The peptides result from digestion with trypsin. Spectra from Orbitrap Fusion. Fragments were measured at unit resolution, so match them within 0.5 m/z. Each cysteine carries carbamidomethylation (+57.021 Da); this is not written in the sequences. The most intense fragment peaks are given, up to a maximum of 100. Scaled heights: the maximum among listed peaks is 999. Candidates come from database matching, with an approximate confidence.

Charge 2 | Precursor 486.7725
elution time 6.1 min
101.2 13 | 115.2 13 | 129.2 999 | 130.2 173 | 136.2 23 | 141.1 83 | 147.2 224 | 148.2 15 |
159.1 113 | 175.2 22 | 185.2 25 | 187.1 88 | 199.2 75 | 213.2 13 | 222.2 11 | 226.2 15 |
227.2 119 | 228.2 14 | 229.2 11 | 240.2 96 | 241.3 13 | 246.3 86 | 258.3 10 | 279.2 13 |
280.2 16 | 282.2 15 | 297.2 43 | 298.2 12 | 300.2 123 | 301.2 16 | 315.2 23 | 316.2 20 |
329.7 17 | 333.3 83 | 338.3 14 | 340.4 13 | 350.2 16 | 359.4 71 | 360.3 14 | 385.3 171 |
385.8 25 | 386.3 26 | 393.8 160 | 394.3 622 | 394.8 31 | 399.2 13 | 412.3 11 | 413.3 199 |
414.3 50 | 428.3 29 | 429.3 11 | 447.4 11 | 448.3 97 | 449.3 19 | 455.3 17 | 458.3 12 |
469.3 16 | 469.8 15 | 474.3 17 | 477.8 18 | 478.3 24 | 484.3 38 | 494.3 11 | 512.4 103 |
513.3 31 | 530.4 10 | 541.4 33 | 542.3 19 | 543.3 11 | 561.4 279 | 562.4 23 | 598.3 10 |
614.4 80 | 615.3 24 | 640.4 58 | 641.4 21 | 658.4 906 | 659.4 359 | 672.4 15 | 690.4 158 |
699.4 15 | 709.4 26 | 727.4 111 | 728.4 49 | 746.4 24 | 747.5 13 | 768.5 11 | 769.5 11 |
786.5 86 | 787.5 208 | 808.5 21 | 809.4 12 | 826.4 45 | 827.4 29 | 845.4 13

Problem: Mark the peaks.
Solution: 147.2 y(1), 246.3 y(2), 359.4 y(3), 561.4 y(5), 658.4 y(6), 786.5 y(7), 393.8 y(7)++, 187.1 b(2), 315.2 b(3), 614.4 b(6), 727.4 b(7), 826.4 b(8), 129.2 y(1)-H2O, 640.4 y(6)-H2O, 297.2 b(3)-H2O, 709.4 b(7)-H2O, 808.5 b(8)-H2O, 159.1 a(2), 360.3 y(3) isotope, 562.4 y(5) isotope, 615.3 b(6) isotope, 659.4 y(6) isotope, 728.4 b(7) isotope, 827.4 b(8) isotope

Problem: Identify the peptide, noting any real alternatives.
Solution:
  GEKPSDIVK	firm

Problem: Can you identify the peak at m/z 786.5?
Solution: m/z: 786.5 | Ion: y(7) | Description: the last 7 residues (KPSDIVK), charge 1+

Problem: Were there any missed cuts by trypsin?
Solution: No site was missed.